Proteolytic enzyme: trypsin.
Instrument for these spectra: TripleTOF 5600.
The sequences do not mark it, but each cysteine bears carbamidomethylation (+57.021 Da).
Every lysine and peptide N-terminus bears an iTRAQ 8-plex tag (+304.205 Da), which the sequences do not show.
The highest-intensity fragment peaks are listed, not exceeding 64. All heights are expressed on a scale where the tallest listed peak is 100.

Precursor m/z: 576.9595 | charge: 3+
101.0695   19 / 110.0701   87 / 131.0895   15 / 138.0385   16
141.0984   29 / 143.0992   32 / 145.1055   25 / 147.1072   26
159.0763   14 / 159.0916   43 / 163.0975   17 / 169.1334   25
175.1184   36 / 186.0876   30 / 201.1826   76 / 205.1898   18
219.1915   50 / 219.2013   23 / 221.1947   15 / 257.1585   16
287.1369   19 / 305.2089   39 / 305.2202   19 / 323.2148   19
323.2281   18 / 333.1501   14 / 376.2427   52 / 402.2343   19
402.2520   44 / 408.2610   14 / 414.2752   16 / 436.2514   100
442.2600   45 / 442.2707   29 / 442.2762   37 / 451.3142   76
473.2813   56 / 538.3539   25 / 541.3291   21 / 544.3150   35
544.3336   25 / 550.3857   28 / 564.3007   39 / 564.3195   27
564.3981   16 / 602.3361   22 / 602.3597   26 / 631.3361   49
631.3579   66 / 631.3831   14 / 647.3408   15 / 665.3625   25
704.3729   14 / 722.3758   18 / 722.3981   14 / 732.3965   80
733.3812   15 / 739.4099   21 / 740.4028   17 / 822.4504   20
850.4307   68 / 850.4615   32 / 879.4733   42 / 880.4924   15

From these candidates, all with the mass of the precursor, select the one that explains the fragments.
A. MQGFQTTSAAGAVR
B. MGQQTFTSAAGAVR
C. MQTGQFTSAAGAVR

The peptide is MQTGQFTSAAGAVR (C). The number of matched b and y ions is 9 for A, 10 for B and 13 for C.

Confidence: high, 99%
Peak identities: imm Q (101.0695); y1 (175.1184); y2-NH3 (257.1585); intact tag (305.2089); y4 (402.2520); a1 (408.2610); b1 (436.2514); y5 (473.2813); y6 (544.3150); b2 (564.3195); y7 (631.3579); y13²⁺ (647.3408); b3 (665.3625); b4-H2O (704.3729); b4 (722.3758); y8 (732.3965); b5 (850.4307); y9 (879.4733)